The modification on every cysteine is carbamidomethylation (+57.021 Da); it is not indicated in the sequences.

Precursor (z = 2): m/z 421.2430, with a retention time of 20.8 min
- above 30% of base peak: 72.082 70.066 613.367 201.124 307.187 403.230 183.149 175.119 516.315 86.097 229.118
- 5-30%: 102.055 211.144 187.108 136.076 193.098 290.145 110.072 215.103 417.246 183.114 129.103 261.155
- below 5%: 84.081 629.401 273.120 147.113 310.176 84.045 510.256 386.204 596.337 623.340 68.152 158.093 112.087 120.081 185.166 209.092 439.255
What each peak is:
70.066	immonium P
72.082	immonium V
84.045	immonium E-H2O
86.097	immonium L/I
102.055	immonium E
112.087	immonium R-NH3
158.093	y1-NH3
175.119	y1
183.149	int(PI-CO)
201.124	a2
211.144	int(PI)
229.118	b2
273.120	y2-NH3
290.145	y2
307.187	y5^2+
386.204	y3-NH3
403.230	y3
439.255	b4
516.315	y4
596.337	y5-NH3
613.367	y5
Match: VEPIIDR - 99%
Modified residues: none; Elemental formula: C37H64N10O12; Precursor mass error: +1.1 ppm; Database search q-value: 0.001; Observed mass: 840.471 Da; Residues whose order the peaks leave open: V1-E2

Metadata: Proteins were proteolysed with trypsin. Fragmentation was done with HCD.